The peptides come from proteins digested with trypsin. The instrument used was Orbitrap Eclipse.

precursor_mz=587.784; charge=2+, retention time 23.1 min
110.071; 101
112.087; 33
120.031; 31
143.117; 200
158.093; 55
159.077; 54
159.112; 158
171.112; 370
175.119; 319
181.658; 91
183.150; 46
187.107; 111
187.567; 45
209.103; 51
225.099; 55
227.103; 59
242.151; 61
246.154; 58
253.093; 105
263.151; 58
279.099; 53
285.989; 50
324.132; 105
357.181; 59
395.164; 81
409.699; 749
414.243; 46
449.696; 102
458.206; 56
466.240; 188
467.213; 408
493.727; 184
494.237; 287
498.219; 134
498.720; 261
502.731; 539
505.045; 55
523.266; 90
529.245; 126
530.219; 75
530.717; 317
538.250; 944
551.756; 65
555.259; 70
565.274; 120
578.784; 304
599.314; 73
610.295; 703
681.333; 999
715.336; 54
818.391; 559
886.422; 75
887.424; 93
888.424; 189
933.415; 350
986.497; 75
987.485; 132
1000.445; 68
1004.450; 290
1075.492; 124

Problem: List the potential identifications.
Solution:
  VAADHASNYAR (confident, 99%)

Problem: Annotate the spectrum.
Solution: y_6 681.33; y_10^2+ 538.25; y_7^2+ 409.70; y_5 610.30; y_7 818.39; y_9^2+ 502.73; y_8^2+ 467.21; b_2 171.11; y_8 933.42; y_1 175.12; p-H2O^2+ 578.78; y_9 1004.45; b_5 494.24; a_2 143.12; a_5 466.24; y_9-H2O^2+ 493.73; y_10-H2O^2+ 529.25; y_10 1075.49; b_6 565.27; internal DH 253.09; internal ADH 324.13; Imm-H 110.07; y_4 523.27; b_10 1000.45; b_3 242.15; b_4 357.18; y_2 246.15; y_8-H2O^2+ 458.21; internal DH-CO 225.10; y_1-NH3 158.09; internal AS 159.08; internal HA 209.10; Imm-R-NH3 112.09

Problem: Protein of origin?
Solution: Uncharacterized protein Rv2239c (Rv2239c, P9WLG9), residues 20 to 30.